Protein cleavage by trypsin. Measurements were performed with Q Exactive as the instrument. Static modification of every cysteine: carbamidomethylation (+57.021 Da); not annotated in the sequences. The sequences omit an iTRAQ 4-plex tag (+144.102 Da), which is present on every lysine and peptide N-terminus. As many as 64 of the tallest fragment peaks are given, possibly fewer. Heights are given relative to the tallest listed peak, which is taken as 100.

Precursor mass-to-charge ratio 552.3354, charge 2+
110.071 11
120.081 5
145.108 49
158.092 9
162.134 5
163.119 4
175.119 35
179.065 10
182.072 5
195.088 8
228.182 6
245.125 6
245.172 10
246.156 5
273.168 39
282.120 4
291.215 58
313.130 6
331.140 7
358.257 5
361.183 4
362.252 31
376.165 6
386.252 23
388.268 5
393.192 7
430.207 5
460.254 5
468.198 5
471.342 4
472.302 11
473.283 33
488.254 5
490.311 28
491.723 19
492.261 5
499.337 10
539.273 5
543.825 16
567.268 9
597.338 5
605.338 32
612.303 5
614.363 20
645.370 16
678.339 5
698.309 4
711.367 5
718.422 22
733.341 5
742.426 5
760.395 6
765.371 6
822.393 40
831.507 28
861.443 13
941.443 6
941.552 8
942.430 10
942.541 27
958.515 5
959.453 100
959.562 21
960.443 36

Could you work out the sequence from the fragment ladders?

A neutral mass of 1102.656 Da follows from the precursor at m/z 552.3354 with charge 2+.

y ladder as read from the C-terminus, with water plus a proton (19.018) as the base:
y1 291.215: +272.197 = K(+144.10)
y2 362.252: +71.037 = A
y3 490.311: +128.059 = Q
y4 605.338: +115.027 = D
y5 718.422: +113.084 = L/I
y6 831.507: +113.085 = L/I
Delta mass, final y ion to intact peptide (MH+): 272.16 = Q with the terminal +144.10

With a proton (1.007) as the starting point, the b ladder from the N-terminus reads:
b1 273.168: +272.161 = Q with the terminal +144.10
b2 386.252: +113.084 = L/I
b3 499.337: +113.085 = L/I
b4 614.363: +115.026 = D
b5 742.426: +128.063 = Q
End of the b ladder to MH+ - H2O: 343.23 = maybe A + K(+144.10); order not shown

QLIDQAK matches; calculated mass 1102.659 Da. Note that the steps do not separate L from I.

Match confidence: near certain
Annotated peaks: 291.215 y1; 145.108 whole tag; 273.168 b1; 473.283 y3-NH3; 605.338 y4; 362.252 y2; 490.311 y3; 831.507 y6; 386.252 b2; 718.422 y5; 614.363 b4; 543.825 precursor-NH3++; 472.302 y3-H2O; 245.172 a1; 499.337 b3; 597.338 b4-NH3; 742.426 b5; 358.257 a2; 471.342 a3